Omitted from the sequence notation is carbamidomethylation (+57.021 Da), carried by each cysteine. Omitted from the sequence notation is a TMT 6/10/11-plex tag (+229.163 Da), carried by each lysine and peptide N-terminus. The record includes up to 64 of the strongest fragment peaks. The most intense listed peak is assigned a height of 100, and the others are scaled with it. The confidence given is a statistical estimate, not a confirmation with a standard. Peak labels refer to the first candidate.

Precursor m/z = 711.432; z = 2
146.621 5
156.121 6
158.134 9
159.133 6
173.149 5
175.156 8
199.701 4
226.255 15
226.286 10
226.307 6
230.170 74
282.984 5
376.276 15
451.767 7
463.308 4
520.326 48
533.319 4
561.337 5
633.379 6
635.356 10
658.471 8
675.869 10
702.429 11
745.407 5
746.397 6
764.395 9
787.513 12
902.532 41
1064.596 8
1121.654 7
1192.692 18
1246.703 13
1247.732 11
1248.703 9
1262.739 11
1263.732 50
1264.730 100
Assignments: y1+ (376.276) | y2+ (463.308) | y3+ (520.326) | y4+ (635.356) | y5+ (764.395) | y6+ (1121.654) | y6++ (561.337) | b2+ (658.471) | b3+ (787.513) | b4+ (902.532) | b4++ (451.767) | y5-H2O+ (746.397) | prec-H2O++ (702.429) | intact tag (230.170)
Hits:
1. AKEDGSK, almost certain
Mods: only the fixed ones; Chemical formula: C53[13C]12H111N12[15N]3O19; Theoretical neutral mass: 1420.8494 Da; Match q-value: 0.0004; Precursor neutral mass: 1420.849 Da; Residues whose order the peaks leave open: none

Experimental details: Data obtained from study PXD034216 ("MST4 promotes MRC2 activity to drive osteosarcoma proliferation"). Organism of origin: Homo sapiens. The sample: strain: SaOS-2; material: osteosarcoma cells; tmt mix: MST4 overexpression and empty vector control, three replicates each. Proteins were cut into peptides with trypsin. For these measurements the instrument was Orbitrap Fusion and fragmentation was done by HCD.